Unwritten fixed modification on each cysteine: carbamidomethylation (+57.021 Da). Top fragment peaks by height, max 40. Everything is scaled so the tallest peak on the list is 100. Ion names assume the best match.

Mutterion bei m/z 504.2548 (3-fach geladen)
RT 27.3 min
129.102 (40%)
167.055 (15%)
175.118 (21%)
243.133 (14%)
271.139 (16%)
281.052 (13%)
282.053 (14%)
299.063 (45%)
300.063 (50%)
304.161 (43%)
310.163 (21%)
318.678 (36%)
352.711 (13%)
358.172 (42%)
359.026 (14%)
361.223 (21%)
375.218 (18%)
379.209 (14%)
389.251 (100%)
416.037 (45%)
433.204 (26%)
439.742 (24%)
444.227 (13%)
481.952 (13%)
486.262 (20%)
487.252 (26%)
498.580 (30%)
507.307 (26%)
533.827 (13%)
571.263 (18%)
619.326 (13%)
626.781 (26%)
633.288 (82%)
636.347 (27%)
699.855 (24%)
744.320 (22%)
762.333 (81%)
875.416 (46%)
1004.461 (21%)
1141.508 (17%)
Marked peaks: 175.118: y1, 243.133: internal-EL, 304.161: y2, 310.163: b5-NH3 2+, 318.678: b5 2+, 375.218: b6 2+, 379.209: internal-IQH, 433.204: y3, 439.742: b7 2+, 498.580: p-NH3 3+, 507.307: b4, 571.263: y9 2+, 619.326: b5-NH3, 626.781: y10-NH3 2+, 633.288: y5, 636.347: b5, 744.320: y6-H2O, 762.333: y6, 875.416: y7, 1004.461: y8, 1141.508: y9
Match: KIQHELEEAEER
Estimated confidence: 0.50
Other candidates: KLQHELEEAEER [0.50]
Leucine and isoleucine cannot be told apart here.

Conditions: This one is from Mus musculus. Sample conditions: material: tibialis anterior muscle (pooled); extract: diGly (K-ε-GG) ubiquitin remnant peptide enrichment. Proteins were cut into peptides with trypsin. Peptides were fragmented with HCD and the spectra were recorded on Orbitrap Fusion Lumos.